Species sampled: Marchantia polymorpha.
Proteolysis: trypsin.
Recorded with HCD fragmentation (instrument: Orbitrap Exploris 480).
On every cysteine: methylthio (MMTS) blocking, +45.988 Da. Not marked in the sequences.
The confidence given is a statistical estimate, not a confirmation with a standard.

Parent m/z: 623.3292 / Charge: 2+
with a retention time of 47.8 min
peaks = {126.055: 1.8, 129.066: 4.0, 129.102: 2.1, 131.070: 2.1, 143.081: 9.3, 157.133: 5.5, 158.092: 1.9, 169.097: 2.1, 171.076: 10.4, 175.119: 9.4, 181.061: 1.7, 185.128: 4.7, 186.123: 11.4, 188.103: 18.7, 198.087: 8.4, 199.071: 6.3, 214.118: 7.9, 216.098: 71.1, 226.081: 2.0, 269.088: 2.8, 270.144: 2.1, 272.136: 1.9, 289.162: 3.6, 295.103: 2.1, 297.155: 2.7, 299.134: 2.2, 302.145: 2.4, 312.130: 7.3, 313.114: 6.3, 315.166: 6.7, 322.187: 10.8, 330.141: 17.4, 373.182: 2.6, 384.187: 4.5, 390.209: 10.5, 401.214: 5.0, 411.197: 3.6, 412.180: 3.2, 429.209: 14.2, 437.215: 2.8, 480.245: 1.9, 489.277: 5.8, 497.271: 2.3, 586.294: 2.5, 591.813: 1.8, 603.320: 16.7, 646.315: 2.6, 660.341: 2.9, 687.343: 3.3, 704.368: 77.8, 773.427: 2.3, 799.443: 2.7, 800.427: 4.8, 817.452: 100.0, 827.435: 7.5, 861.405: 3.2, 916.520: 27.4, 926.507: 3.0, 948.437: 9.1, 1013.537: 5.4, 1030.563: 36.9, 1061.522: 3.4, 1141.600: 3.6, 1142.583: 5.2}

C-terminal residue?
It is arginine (R).

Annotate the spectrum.
y1 175.119
y2 289.162
y3 390.209
y4 489.277
y5 603.320
y6 704.368
y7 817.452
y8 916.520
y9 1030.563
b2 216.098
b3 330.141
b4 429.209
y1-NH3 158.092
y2-NH3 272.136
y3-NH3 373.182
y5-NH3 586.294
y6-NH3 687.343
y7-H2O 799.443
y7-NH3 800.427
y9-NH3 1013.537
b2-H2O 198.087
b2-NH3 199.071
b3-H2O 312.130
b3-NH3 313.114
b4-H2O 411.197
b4-NH3 412.180
a2 188.103
a3 302.145
a4 401.214
NV-CO internal 186.123
NV internal 214.118
TNV-H2O internal 297.155
TNV internal 315.166

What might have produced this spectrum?
- NTNVITNVTNR	99%

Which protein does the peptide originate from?
Uncharacterized protein (AXG93_909s1070, A0A176VFA8), residues 1183 to 1193.